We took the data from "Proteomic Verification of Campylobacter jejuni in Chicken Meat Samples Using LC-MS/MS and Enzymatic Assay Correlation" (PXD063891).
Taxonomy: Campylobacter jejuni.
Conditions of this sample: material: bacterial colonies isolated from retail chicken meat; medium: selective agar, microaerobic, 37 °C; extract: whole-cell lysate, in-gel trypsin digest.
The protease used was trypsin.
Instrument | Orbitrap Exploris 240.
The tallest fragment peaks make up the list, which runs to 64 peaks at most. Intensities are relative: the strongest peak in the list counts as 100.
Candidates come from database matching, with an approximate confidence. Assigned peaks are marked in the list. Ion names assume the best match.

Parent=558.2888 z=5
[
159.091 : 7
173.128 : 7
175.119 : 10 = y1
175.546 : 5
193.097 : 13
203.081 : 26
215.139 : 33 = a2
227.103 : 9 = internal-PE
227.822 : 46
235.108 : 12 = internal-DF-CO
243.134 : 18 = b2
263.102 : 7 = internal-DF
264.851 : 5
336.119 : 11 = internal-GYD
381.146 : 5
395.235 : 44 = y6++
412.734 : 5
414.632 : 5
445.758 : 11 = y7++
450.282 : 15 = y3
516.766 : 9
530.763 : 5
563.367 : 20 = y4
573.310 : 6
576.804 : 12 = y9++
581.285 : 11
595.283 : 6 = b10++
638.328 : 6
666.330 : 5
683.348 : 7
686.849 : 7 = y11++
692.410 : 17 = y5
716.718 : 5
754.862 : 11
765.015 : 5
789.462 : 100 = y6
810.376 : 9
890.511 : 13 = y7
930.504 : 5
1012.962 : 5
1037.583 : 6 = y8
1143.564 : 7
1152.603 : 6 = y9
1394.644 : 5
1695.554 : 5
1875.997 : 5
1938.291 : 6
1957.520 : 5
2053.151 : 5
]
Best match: IEGDFNTHKFLLGYDFTPEIFKR
Conf.: 99%
PTMs: none | Formula: C132H191N31O36 | Cleavages seen: 11 of 22 | From protein: Porin family protein (LZC39_16235, A0AAW5EE74) | Observed mass: 2786.408 Da | Residues whose order the peaks leave open: I1-E2, G3-F10, G13-Y14, F21-K22